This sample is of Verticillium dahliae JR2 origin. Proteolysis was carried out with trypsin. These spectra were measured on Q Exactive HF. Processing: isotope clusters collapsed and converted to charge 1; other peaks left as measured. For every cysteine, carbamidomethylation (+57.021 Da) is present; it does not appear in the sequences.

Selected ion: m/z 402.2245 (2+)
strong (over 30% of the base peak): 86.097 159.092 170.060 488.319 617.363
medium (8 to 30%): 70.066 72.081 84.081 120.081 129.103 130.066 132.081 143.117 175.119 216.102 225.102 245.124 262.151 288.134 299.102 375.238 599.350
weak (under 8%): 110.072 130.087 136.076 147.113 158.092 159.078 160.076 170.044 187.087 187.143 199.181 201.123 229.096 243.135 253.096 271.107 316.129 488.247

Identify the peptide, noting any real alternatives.
MPSLLSR
How sure: confident

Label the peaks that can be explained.
imm(P) 70.066, imm(L/I) 86.097, y1-NH3 158.092, y1 175.119, b2 229.096, y2-NH3 245.124, y2 262.151, a3 288.134, b3 316.129, y3 375.238, y4 488.319

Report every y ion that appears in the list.
y1, y2, y3 and y4.

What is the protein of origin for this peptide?
Uncharacterized protein (VDGE_08041, A0A444S6F2), residues 2107 to 2113 (shared; other genes: 1).